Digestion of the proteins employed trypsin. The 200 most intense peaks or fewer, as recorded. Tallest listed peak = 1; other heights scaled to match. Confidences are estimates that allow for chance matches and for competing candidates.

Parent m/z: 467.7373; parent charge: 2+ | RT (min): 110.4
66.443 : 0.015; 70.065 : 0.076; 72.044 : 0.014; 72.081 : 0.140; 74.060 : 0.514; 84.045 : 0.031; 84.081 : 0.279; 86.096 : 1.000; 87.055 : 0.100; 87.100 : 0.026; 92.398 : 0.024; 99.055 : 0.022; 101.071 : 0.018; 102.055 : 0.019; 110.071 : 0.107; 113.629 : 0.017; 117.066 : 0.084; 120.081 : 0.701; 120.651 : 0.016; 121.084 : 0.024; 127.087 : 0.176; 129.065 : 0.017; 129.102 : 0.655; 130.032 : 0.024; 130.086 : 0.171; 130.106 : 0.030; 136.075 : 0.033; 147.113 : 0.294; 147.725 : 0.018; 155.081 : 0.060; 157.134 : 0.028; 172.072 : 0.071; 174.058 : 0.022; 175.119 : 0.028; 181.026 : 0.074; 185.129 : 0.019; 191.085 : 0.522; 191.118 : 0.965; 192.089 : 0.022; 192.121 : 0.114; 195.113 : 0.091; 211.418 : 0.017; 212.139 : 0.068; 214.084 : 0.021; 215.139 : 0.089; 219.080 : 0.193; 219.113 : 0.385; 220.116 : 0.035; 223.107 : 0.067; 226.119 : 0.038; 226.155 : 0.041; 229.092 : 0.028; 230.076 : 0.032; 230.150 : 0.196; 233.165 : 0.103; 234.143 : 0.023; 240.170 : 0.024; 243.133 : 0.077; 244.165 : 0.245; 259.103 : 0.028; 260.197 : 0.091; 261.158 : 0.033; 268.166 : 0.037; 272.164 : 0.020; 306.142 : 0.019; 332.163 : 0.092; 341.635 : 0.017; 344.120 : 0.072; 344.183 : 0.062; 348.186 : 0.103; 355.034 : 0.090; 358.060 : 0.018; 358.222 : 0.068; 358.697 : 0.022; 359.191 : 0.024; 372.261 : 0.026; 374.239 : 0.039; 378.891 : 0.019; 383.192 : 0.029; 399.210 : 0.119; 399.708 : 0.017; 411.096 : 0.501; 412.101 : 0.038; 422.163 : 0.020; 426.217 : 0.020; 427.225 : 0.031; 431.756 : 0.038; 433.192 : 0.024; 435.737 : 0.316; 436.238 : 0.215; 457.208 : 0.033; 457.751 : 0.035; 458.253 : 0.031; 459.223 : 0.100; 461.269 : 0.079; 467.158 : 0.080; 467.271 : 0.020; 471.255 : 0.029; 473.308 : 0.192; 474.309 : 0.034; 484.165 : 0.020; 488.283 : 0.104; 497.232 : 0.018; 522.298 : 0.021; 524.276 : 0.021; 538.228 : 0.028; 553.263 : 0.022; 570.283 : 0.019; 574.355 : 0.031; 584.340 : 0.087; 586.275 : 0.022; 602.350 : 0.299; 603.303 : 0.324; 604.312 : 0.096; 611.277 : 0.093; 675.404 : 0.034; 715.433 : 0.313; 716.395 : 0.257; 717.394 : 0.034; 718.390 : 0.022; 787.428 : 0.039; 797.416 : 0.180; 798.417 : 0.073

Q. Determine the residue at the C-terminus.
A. Residue: lysine (K).

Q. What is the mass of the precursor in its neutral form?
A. 933.460 Da, where the mass equals 2 times (m/z − 1.00728).

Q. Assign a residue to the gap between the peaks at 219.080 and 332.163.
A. Difference 113.083, in line with leucine or isoleucine (L/I) (residue mass 113.084).

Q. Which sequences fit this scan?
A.
1) M[Oxidation]ALDNNLK - 99%

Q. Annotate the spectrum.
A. 84.081 -> imm K-NH3, 86.096 -> imm L/I, 87.055 -> imm N, 87.100 -> imm L/I isotope, 129.102 -> y(1)-H2O, 130.086 -> y(1)-NH3, 130.106 -> y(1)-H2O isotope, 147.113 -> y(1), 155.081 -> b(2)-CH4SO, 191.085 -> a(2), 192.089 -> a(2) isotope, 219.080 -> b(2), 260.197 -> y(2), 268.166 -> b(3)-CH4SO, 332.163 -> b(3), 344.120 -> internal DNN, 358.697 -> y(6)++, 374.239 -> y(3), 383.192 -> b(4)-CH4SO, 435.737 -> parent-CH4SO++, 436.238 -> parent-CH4SO++ isotope, 459.223 -> parent-NH3++, 471.255 -> y(4)-NH3, 488.283 -> y(4), 497.232 -> b(5)-CH4SO, 586.275 -> y(5)-NH3, 603.303 -> y(5), 611.277 -> b(6)-CH4SO, 716.395 -> y(6), 717.394 -> y(6) isotope, 787.428 -> y(7)
Looks chimeric with: AFLETKPK (2+), giving 219.113 -> b(2), 244.165 -> y(2), 372.261 -> y(3), 473.308 -> y(4), 602.350 -> y(5), 715.433 -> y(6)